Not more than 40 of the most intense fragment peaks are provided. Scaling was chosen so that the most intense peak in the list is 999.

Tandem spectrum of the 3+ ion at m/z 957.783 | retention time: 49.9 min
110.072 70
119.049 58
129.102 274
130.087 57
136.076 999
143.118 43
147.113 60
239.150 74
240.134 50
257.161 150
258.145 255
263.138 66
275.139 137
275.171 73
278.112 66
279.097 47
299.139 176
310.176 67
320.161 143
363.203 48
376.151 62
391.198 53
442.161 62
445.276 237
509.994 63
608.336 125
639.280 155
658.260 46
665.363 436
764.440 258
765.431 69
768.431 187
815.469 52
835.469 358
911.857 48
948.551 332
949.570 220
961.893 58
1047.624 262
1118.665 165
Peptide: [+42.0106]-VYYDESC[+57.0215]NSDNLNHAVLAVGYGIQK, probability 0.90
Modifications: acetylation on the N-terminus and carbamidomethylation on C7 | Formula: C125H187N33O43S | Monoisotopic mass: 2870.3181 Da | Matched intensity: 73% | Protein: Cathepsin K (CTSK, P43235) | Location: 263-287 | Organism: Homo sapiens | Observed mass: 2870.327 Da
Fragment matches:
110.072 70 imm. H
119.049 58 n/a
129.102 274 y1-H2O
130.087 57 y1-NH3
136.076 999 imm. Y
143.118 43 n/a
147.113 60 y1
239.150 74 n/a
240.134 50 n/a
257.161 150 y2-H2O
258.145 255 y2-NH3
263.138 66 n/a
275.139 137 n/a
275.171 73 y2
278.112 66 int. GYG
279.097 47 int. YD
299.139 176 n/a
310.176 67 n/a
320.161 143 int. VGY
363.203 48 n/a
376.151 62 n/a
391.198 53 int. AVGY
442.161 62 int. YYD
445.276 237 y4
509.994 63 n/a
608.336 125 y5
639.280 155 n/a
658.260 46 n/a
665.363 436 y6
764.440 258 y7
765.431 69 n/a
768.431 187 n/a
815.469 52 n/a
835.469 358 y8
911.857 48 n/a
948.551 332 y9
949.570 220 n/a
961.893 58 n/a
1047.624 262 y10
1118.665 165 y11

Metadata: Derived from Homo sapiens. Which fragmentation method? HCD.